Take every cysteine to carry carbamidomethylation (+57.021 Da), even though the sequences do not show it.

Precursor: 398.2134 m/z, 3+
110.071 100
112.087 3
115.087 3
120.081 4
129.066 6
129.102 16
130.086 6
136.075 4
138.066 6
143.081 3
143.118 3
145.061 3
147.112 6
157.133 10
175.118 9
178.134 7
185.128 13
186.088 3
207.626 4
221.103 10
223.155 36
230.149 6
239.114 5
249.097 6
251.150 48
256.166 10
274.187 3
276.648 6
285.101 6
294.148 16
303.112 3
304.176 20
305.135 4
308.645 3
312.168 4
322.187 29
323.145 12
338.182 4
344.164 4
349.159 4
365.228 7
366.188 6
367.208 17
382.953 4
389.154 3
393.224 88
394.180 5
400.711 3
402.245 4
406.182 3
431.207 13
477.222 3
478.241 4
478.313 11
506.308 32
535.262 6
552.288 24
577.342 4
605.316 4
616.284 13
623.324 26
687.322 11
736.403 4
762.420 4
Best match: HLAALAGQHM[Oxidation]K
Probability correct: 99%
PTMs: oxidation on M10
Calculated mass: 1191.6183 Da
Precursor error: +0.1 ppm
Intensity explained: 84%
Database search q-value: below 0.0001
Stretches of unproven order: H1-L2, G7-Q8
Interpreted peaks: 147.112 is y1; 294.148 is y2; 431.207 is y3; 616.284 is y5; 308.645 is y5²⁺; 687.322 is y6; 344.164 is y6²⁺; 400.711 is y7²⁺; 251.150 is b2; 322.187 is b3; 393.224 is b4; 506.308 is b5; 577.342 is b6; 762.420 is b8; 129.102 is y1-H2O; 130.086 is y1-NH3; 230.149 is y2-CH4SO; 367.208 is y3-CH4SO; 552.288 is y5-CH4SO; 276.648 is y5-CH4SO²⁺; 623.324 is y6-CH4SO; 312.168 is y6-CH4SO²⁺; 736.403 is y7-CH4SO; 304.176 is b3-H2O; 223.155 is a2; 365.228 is a4; 478.313 is a5; 115.087 is AA-CO internal; 129.066 is AG internal; 143.081 is AA internal; 157.133 is LA-CO internal; 185.128 is LA internal; 186.088 is GQ internal; 256.166 is LAA internal; 285.101 is HM[Oxidation] internal; 323.145 is GQH internal; 394.180 is AGQH internal; 110.071 is Imm-H

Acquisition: The protease here was trypsin. The peptide ions were fragmented by HCD; the mass spectrometer was Q Exactive.